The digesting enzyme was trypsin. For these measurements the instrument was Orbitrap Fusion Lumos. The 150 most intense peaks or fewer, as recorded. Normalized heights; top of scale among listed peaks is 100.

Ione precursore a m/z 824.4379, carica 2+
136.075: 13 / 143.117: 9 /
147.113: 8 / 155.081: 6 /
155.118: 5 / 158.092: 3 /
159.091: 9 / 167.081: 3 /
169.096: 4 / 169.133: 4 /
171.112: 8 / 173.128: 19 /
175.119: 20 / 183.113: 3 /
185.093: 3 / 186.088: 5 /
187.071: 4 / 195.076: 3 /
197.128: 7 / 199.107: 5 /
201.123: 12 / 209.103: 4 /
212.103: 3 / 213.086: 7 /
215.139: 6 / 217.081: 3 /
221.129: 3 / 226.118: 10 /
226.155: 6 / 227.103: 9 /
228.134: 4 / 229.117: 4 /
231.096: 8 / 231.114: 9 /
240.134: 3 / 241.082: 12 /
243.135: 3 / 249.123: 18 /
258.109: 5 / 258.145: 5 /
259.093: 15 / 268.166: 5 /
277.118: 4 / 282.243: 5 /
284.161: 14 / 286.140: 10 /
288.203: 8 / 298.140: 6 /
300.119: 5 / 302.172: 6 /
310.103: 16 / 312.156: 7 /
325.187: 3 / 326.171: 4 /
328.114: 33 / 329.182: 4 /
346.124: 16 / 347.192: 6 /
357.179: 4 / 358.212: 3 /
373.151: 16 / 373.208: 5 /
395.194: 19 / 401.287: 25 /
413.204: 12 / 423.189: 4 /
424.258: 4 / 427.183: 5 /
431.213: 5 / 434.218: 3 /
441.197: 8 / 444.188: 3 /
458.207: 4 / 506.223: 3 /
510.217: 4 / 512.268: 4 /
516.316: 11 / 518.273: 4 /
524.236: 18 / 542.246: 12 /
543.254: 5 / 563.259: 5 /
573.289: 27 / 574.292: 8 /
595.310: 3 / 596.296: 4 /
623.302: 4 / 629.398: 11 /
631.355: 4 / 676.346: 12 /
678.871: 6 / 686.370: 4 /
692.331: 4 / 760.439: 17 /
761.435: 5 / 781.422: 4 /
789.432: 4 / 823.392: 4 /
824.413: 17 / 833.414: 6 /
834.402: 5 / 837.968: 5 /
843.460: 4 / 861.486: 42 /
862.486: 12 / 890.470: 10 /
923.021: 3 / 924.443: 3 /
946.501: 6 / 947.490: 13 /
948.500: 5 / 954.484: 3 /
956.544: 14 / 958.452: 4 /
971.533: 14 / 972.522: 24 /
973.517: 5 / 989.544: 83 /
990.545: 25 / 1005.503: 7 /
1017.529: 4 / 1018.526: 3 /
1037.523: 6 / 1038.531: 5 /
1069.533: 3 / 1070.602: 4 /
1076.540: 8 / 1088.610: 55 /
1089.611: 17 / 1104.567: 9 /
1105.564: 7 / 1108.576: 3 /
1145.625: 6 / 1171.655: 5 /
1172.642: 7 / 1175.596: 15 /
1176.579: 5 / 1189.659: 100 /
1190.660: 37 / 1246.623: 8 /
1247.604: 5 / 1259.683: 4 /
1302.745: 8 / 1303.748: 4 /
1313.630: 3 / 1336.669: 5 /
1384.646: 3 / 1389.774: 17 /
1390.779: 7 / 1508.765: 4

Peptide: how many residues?
The peptide is 14 residues long.

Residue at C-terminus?
Arginine [R].

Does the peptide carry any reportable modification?
Nope.

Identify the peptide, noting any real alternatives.
EESITVQTMIDILR
Assignment confidence: 99%
Other contenders: nothing close

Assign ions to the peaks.
175.12: y1
288.20: y2
401.29: y3
516.32: y4
629.40: y5
760.44: y6
861.49: y7
989.54: y8
1088.61: y9
1189.66: y10
1302.75: y11
1389.77: y12
259.09: b2
346.12: b3
158.09: y1-17
971.53: y8-18
972.52: y8-17
1070.60: y9-18
1171.66: y10-18
1172.64: y10-17
241.08: b2-18
328.11: b3-18
441.20: b4-18
542.25: b5-18
231.10: a2
173.13: int SI-28
183.11: int SI-18
197.13: int IT-18
201.12: int SI
215.14: int IT
217.08: int ES
228.13: int VQ
229.12: int ID
284.16: int SIT-18
302.17: int SIT
329.18: int TVQ
431.21: int ESIT
543.25: b5-18 iso1
761.44: y6 iso1
862.49: y7 iso1
990.55: y8 iso1
1089.61: y9 iso1
1190.66: y10 iso1
1303.75: y11 iso1
1390.78: y12 iso1

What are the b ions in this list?
b2 and b3.

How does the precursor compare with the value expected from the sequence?
With a calculated m/z of 824.4347, the error comes to +3.8 ppm.

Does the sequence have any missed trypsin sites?
No.

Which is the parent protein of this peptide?
Secernin-1 (SCRN1, A0A6J2BKY7), residues 246 to 259.